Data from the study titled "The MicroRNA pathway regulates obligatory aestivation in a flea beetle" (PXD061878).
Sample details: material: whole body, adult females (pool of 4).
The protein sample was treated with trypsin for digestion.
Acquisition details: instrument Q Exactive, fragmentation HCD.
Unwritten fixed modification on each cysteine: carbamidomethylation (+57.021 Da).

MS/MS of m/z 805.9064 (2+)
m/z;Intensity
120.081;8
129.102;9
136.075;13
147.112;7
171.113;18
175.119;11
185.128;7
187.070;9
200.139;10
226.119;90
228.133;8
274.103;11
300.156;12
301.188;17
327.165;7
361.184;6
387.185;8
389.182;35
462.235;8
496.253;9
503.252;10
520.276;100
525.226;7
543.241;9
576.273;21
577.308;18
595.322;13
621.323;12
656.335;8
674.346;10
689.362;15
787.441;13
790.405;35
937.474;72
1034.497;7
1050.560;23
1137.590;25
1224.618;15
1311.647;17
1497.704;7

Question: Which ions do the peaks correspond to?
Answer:
y_1+	175.119
y_3+	361.184
y_4+	462.235
y_5+	576.273
y_6+	689.362
y_7+	790.405
y_8+	937.474
y_9+	1050.560
y_10+	1137.590
y_11+	1224.618
y_12+	1311.647
y_12++	656.335
y_14+	1497.704
b_2+	171.113
b_3+	300.156
b_4+	387.185
b_7+	674.346
b_6-H2O+	543.241
internal-GE	187.070
internal-IN-CO	200.139
internal-IN	228.133
internal-GES	274.103
Imm-F	120.081

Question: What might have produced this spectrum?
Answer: IGESSSIFTINTGER
Chance of being right: 99%